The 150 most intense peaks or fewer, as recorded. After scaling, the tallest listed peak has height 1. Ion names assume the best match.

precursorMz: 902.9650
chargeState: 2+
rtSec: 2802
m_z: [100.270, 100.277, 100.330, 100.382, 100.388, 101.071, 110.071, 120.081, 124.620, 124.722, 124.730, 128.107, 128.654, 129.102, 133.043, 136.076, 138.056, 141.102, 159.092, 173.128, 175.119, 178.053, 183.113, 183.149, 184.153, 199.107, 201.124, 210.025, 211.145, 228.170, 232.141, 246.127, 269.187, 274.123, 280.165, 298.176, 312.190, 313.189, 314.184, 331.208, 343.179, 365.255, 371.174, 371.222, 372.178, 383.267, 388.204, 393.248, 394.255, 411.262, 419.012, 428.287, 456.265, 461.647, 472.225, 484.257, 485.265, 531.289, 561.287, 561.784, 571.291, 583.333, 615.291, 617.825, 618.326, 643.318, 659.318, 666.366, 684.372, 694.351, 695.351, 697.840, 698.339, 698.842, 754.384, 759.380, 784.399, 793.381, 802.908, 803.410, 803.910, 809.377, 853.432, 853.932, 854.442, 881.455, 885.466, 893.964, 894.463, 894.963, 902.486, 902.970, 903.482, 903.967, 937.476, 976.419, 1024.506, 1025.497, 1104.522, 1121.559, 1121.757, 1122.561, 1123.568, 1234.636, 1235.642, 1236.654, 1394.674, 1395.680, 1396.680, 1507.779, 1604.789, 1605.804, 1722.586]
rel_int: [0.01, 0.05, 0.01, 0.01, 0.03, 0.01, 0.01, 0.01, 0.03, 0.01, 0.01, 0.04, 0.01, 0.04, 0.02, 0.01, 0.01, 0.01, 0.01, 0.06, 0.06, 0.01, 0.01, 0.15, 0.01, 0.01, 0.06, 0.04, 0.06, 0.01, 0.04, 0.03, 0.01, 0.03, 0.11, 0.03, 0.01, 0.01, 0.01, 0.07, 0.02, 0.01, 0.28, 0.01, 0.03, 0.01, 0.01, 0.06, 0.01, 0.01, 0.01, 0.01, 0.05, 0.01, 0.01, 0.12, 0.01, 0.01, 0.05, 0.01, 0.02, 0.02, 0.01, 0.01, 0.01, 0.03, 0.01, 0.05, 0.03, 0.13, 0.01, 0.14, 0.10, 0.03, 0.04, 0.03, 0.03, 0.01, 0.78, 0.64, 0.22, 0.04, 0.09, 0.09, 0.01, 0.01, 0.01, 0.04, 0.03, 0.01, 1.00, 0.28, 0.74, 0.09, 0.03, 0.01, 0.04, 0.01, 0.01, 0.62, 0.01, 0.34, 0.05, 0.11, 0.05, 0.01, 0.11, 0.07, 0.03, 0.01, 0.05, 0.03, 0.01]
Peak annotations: 175.119 [y1+] | 232.141 [y2+] | 331.208 [y3+] | 531.289 [y5+] | 694.351 [y6+] | 809.377 [y7+] | 937.476 [y8+] | 1024.506 [y9+] | 1121.559 [y10+] | 561.287 [y10++] | 1234.636 [y11+] | 617.825 [y11++] | 1394.674 [y12+] | 697.840 [y12++] | 754.384 [y13++] | 802.908 [y14++] | 853.432 [y15++] | 201.124 [b2+] | 298.176 [b3+] | 411.262 [b4+] | 571.291 [b5+] | 684.372 [b6+] | 314.184 [y3-NH3+] | 1104.522 [y10-NH3+] | 183.113 [b2-H2O+] | 280.165 [b3-H2O+] | 393.248 [b4-H2O+] | 666.366 [b6-H2O+] | 173.128 [a2+] | 383.267 [a4+] | 893.964 [precursor-H2O++] | 902.970 [precursor++] | 183.149 [internal PI-CO] | 199.107 [internal TP] | 211.145 [internal PI] | 246.127 [internal IC(+57.02)-CO] | 274.123 [internal IC(+57.02)] | 312.190 [internal TPI] | 313.189 [internal PSK] | 371.174 [internal PIC(+57.02)] | 472.225 [internal TPIC(+57.02)] | 484.257 [internal PIC(+57.02)L] | 133.043 [immonium C(cam)] | 136.076 [immonium Y] | 184.153 [internal PI-CO isotope] | 372.178 [internal PIC(+57.02) isotope] | 394.255 [b4-H2O+ isotope] | 485.265 [internal PIC(+57.02)L isotope] | 561.784 [y10++ isotope] | 618.326 [y11++ isotope] | 695.351 [y6+ isotope] | 698.339 [y12++ isotope] | 698.842 [y12++ 2nd isotope] | 803.410 [y14++ isotope] | 803.910 [y14++ 2nd isotope] | 853.932 [y15++ isotope] | 894.463 [precursor-H2O++ isotope] | 894.963 [precursor-H2O++ 2nd isotope] | 1122.561 [y10+ isotope] | 1123.568 [y10+ 2nd isotope] | 1235.642 [y11+ isotope] | 1236.654 [y11+ 2nd isotope] | 1395.680 [y12+ isotope] | 1396.680 [y12+ 2nd isotope]
Putative peptide: VTPIC(+57.02)LPSKDYAEVGR, 99%
Modified residues: carbamidomethylation on C5
Molecular formula: C79H129N21O25S
Calculated mass: 1803.9189 Da
Precursor mass error: -1.9 ppm
Intensity explained: 68%
Bonds covered: 14 of 15

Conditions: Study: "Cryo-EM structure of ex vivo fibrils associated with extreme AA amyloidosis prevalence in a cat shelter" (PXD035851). Material from Felis catus was analysed. Recorded for this sample: strain: domestic short hair; material: kidney; health: AA amyloidosis with renal failure; setting: animal shelter. Peptides were produced with trypsin as the protease. Mass spectrometer: Q Exactive. Fragmentation method: HCD.